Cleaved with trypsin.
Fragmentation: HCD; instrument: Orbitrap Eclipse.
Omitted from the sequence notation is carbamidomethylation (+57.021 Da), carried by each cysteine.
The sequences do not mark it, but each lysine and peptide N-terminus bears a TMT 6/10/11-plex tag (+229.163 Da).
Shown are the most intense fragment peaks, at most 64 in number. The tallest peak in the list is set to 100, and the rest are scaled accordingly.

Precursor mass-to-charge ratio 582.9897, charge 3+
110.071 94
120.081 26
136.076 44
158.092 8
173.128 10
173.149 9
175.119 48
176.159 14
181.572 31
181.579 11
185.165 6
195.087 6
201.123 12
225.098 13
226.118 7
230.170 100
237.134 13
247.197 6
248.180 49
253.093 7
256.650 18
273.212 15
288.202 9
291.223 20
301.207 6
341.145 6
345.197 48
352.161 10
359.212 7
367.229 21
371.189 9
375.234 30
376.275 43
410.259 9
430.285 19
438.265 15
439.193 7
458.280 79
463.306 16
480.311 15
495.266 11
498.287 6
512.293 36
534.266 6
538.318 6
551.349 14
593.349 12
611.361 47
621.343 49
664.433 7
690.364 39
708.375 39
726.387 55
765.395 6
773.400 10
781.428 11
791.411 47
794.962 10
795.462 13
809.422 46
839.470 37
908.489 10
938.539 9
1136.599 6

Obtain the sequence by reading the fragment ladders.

The 3+ precursor ion, m/z 582.9897, has neutral mass 1745.947 Da.

Beginning at water plus a proton (19.018), read the y ions from the C-terminus:
y1 175.119: +156.101 = R
y2 288.202: +113.083 = L/I
y3 375.234: +87.032 = S
y4 512.293: +137.059 = H
y5 611.361: +99.068 = V
y6 726.387: +115.026 = D
y7 839.470: +113.083 = L/I
y8 938.539: +99.069 = V
End of the y ladder to MH+: 808.42 = residues not identified by this step

Reading from the N-terminal end, the b series starts at a proton (1.007):
b1 345.197: +344.190 = D with the terminal +229.16
b2 458.280: +113.083 = L/I
b3 621.343: +163.063 = Y
b4 708.375: +87.032 = S
b5 809.422: +101.047 = T
b6 908.489: +99.067 = V
b8 1136.599: +228.110 = maybe D + L/I, or E + V, or M + P; order not shown

DLYSTVIDVHSLR is the matched peptide, and its calculated mass is 1745.951 Da. The mass differences alone cannot distinguish L from I.

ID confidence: 0.99
Peaks accounted for:
ion	m/z
y1	175.12
y2	288.20
y3	375.23
y4	512.29
y4^2	256.65
y5	611.36
y6	726.39
y7	839.47
y8	938.54
b1	345.20
b2	458.28
b3	621.34
b4	708.38
b5	809.42
b6	908.49
b8	1136.60
y1-NH3	158.09
y4-NH3	495.27
b4-H2O	690.36
b5-H2O	791.41
a2	430.29
a3	593.35
a5	781.43
int TV-CO	173.13
int TV	201.12
int HS	225.10
int VH	237.13
int DVH	352.16
int DVHS	439.19
imm(H)	110.07
imm(Y)	136.08
tag ion	230.17